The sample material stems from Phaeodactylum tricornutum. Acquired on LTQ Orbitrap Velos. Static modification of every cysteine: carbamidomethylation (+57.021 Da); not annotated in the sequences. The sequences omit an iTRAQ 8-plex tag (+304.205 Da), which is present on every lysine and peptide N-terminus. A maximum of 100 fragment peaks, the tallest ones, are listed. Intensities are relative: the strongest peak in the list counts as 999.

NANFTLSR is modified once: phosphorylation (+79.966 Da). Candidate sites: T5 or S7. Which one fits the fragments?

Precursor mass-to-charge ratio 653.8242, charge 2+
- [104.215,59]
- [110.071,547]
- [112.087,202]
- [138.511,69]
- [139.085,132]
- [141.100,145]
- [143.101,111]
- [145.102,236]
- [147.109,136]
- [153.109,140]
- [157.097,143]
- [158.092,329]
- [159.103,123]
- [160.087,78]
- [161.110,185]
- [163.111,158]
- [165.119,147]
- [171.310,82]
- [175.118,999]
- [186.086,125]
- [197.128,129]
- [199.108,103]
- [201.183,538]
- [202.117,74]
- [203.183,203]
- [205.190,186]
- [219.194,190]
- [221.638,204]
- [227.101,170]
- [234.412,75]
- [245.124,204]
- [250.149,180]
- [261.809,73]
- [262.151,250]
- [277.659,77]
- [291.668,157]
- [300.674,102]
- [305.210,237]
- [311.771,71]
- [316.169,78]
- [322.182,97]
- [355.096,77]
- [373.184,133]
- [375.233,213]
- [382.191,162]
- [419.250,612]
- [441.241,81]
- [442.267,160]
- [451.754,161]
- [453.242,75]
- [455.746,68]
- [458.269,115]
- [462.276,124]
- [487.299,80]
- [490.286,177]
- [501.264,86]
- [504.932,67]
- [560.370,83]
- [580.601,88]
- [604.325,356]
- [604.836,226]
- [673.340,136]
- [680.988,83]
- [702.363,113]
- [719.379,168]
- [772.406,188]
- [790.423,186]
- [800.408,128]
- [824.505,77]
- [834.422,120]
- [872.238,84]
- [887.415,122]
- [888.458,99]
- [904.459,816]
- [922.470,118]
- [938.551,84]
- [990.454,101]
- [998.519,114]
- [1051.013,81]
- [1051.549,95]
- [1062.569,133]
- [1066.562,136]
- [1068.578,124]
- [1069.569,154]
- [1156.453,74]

Take y2+ at 262.151 and y3+ at 375.233: this evidence fits T5 and not S7. The location is T5: NANFT[Phospho]LSR.

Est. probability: 99%
Interpreted peaks: imm. R-NH3 at 112.087, y1-NH3+ at 158.092, y1+ at 175.118, y2-NH3+ at 245.124, y2+ at 262.151, cleaved tag at 305.210, y3+ at 375.233, b1+ at 419.250, y4-H3PO4+ at 458.269, b2+ at 490.286, b3+ at 604.325, precursor-H3PO4++ at 604.836, y6-H3PO4+ at 719.379, y7-H3PO4+ at 790.423, b5-H3PO4+ at 834.422